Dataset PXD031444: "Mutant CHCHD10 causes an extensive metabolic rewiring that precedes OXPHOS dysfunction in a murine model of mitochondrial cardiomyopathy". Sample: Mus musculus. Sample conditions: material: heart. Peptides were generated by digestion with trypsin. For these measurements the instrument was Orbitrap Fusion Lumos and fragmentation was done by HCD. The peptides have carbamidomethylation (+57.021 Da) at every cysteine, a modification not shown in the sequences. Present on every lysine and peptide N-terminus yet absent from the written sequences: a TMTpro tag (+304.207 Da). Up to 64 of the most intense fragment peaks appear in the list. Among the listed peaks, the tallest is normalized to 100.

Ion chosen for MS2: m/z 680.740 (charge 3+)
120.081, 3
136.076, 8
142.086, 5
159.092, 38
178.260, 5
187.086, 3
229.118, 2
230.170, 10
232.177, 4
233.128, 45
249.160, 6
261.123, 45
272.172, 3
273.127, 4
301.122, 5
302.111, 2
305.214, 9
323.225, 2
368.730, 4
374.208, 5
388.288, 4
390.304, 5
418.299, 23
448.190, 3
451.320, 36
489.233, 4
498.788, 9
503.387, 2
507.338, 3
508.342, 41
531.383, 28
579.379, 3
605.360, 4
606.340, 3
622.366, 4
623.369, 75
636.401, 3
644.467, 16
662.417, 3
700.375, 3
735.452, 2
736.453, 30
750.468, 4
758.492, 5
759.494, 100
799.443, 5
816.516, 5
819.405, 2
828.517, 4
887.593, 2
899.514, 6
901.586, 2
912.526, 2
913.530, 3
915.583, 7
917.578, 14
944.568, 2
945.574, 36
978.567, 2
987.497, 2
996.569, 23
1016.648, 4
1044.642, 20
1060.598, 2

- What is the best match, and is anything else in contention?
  {"LILDWVPYIN(deam)GK": 0.99}

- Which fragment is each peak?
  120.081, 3 unassigned
136.076, 8 imm. Y
142.086, 5 unassigned
159.092, 38 imm. W
178.260, 5 unassigned
187.086, 3 unassigned
229.118, 2 internal-LD
230.170, 10 unassigned
232.177, 4 unassigned
233.128, 45 internal-PY-28
249.160, 6 unassigned
261.123, 45 internal-PY
272.172, 3 unassigned
273.127, 4 unassigned
301.122, 5 unassigned
302.111, 2 internal-DW
305.214, 9 tag ion
323.225, 2 unassigned
368.730, 4 y_4^2
374.208, 5 internal-PYI
388.288, 4 unassigned
390.304, 5 a_1
418.299, 23 b_1
448.190, 3 unassigned
451.320, 36 y_1
489.233, 4 internal-PYIN(deam)
498.788, 9 y_6^2
503.387, 2 a_2
507.338, 3 unassigned
508.342, 41 y_2
531.383, 28 b_2
579.379, 3 unassigned
605.360, 4 y_3-18
606.340, 3 y_3-17
622.366, 4 unassigned
623.369, 75 y_3
636.401, 3 unassigned
644.467, 16 b_3
662.417, 3 unassigned
700.375, 3 unassigned
735.452, 2 unassigned
736.453, 30 y_4
750.468, 4 unassigned
758.492, 5 unassigned
759.494, 100 b_4
799.443, 5 unassigned
816.516, 5 unassigned
819.405, 2 unassigned
828.517, 4 unassigned
887.593, 2 unassigned
899.514, 6 y_5
901.586, 2 unassigned
912.526, 2 unassigned
913.530, 3 unassigned
915.583, 7 unassigned
917.578, 14 a_5
944.568, 2 unassigned
945.574, 36 b_5
978.567, 2 unassigned
987.497, 2 unassigned
996.569, 23 y_6
1016.648, 4 a_6
1044.642, 20 b_6
1060.598, 2 unassigned

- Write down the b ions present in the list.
  b1, b2, b3, b4, b5 and b6.

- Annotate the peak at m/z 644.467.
  At m/z 644.467 the ion is b_3, which denotes the first 3 residues (LIL), charge 1+.